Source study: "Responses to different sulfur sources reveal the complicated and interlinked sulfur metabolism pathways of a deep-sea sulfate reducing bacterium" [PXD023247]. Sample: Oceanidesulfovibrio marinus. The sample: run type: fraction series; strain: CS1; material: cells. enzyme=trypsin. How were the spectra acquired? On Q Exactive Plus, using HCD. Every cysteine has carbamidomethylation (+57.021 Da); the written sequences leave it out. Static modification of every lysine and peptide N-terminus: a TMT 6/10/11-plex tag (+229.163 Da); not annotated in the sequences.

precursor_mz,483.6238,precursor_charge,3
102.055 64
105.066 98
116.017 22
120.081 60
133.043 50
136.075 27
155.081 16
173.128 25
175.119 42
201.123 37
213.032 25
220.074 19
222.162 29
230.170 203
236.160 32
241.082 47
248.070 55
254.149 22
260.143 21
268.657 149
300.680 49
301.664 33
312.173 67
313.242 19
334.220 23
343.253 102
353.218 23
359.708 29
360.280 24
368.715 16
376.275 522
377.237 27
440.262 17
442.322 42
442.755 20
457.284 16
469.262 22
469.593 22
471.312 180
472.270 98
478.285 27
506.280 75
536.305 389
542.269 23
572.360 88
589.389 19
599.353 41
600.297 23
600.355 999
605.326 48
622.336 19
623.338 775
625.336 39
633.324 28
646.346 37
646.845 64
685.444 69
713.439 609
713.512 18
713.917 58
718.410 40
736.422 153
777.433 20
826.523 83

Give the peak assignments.
ion	m/z
immonium E	102.06
immonium C(cam)	133.04
internal LS-28	173.13
internal LS	201.12
internal SC-28	220.07
tag ion	230.17
internal SC	248.07
y2-17^2	260.14
y2^2	268.66
y3^2	312.17
b1	343.25
y4-18^2	359.71
y4^2	368.72
y1	376.28
b2	471.31
y2	536.31
a3	572.36
b3	600.36
y3-18	605.33
y3	623.34
a4	685.44
b4	713.44
y4-18	718.41
y4	736.42
b5	826.52

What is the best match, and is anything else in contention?
LQELLSCK
Reliability: very strong, 99%

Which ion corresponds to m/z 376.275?
m/z 376.275 = y1; the last residue (K), charge 1+.

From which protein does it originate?
UTP--glucose-1-phosphate uridylyltransferase (galU, A0A6P1ZF85), residues 282 to 289.

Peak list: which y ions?
y1, y2, y3 and y4.